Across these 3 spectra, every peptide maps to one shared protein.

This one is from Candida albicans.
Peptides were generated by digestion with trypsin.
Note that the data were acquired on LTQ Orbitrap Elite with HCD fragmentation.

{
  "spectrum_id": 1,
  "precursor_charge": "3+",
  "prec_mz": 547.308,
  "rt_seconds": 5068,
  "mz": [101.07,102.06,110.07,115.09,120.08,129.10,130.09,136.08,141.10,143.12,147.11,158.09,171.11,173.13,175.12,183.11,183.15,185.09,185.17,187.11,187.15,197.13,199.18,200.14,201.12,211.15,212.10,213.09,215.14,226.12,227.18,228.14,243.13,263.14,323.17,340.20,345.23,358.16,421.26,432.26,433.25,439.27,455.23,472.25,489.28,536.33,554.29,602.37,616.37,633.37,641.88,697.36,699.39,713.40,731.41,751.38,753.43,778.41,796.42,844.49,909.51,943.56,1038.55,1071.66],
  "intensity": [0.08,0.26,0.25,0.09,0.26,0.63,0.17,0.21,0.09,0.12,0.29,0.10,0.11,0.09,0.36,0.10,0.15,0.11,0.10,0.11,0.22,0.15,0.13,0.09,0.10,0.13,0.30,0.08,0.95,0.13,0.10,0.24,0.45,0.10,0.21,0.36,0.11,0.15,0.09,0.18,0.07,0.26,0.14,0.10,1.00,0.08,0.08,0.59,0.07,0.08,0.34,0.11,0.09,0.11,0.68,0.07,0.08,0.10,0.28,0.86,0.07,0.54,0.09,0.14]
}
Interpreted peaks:
y1 175.12
y3 345.23
y4 432.26
y5 489.28
y6 602.37
y7 731.41
y8 844.49
y9 943.56
y10 1071.66
y10²⁺ 536.33
y12²⁺ 641.88
y13²⁺ 699.39
b2 243.13
b3 358.16
b6 697.36
b7 796.42
b8 909.51
b9 1038.55
y1-NH3 158.09
y7-H2O 713.40
y12-NH3²⁺ 633.37
b7-H2O 778.41
a2 215.14
int. LG-CO 143.12
int. LG 171.11
int. DP-CO 185.09
int. PN 212.10
int. DP 213.09
int. PNK 340.20
int. PNKV 439.27
int. DPNK 455.23
imm(E) 102.06
Putative peptide: IEDPNKVIELGSGLR (0.99)

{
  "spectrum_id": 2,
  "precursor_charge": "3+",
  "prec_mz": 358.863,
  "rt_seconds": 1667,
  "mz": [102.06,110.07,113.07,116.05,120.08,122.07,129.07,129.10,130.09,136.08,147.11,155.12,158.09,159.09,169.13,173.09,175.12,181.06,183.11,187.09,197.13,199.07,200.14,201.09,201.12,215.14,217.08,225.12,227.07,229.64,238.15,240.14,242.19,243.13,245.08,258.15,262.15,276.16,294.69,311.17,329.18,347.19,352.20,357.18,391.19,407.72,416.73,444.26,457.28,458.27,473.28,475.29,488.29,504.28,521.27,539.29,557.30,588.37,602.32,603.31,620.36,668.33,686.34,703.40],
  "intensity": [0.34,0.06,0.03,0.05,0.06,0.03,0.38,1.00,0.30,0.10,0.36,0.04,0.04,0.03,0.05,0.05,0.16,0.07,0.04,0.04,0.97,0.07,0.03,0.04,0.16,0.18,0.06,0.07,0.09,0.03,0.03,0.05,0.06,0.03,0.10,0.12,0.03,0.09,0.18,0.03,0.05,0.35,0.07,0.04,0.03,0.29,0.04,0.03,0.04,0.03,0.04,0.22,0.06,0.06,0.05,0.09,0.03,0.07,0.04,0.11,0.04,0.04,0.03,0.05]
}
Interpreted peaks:
y1 147.11
y2 276.16
y3 347.19
y4 475.29
y4²⁺ 238.15
y5 588.37
y5²⁺ 294.69
y6 703.40
y6²⁺ 352.20
y7²⁺ 416.73
b2 243.13
y1-H2O 129.10
y1-NH3 130.09
y2-H2O 258.15
y3-H2O 329.18
y4-H2O 457.28
y4-NH3²⁺ 229.64
y7-H2O²⁺ 407.72
b2-H2O 225.12
a1 102.06
a2 215.14
Putative peptide: EIEDLKAEK (0.99)

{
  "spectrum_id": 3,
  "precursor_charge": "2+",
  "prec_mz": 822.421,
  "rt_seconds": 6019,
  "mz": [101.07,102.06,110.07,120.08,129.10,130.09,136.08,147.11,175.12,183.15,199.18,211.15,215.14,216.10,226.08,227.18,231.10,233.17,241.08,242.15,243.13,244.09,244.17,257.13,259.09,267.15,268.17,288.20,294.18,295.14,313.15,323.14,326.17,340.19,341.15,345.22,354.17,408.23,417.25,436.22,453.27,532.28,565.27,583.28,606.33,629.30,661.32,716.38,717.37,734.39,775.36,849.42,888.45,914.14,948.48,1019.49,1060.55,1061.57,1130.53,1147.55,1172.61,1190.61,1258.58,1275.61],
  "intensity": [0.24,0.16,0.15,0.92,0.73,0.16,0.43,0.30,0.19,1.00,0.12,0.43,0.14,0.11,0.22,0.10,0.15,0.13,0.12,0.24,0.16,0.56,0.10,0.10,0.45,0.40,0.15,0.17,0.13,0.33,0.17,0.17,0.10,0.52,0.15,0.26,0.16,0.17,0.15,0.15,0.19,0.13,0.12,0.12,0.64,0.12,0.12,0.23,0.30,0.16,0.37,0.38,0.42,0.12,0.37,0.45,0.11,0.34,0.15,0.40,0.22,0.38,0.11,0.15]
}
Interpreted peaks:
y1 147.11
y2 294.18
y5 606.33
y6 734.39
y7 849.42
y8 948.48
y9 1061.57
y10 1190.61
b2 244.09
b3 341.15
b5 583.28
y1-H2O 129.10
y1-NH3 130.09
y6-NH3 717.37
y10-H2O 1172.61
b2-H2O 226.08
b3-H2O 323.14
b4-H2O 436.22
b5-H2O 565.27
a1 102.06
a2 216.10
a3 313.15
int. PIE 340.19
int. PIEL 453.27
imm(Q) 101.07
imm(F) 120.08
Putative peptide: ENPIELVDQPSQFK (0.99)

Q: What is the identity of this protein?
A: Slk19p (KER1, Q5ADT0).

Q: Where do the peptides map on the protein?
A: ENPIELVDQPSQFK (230-243), IEDPNKVIELGSGLR (283-297), EIEDLKAEK (731-739).

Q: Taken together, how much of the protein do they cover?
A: Out of 1197 residues, 38; that is 3%.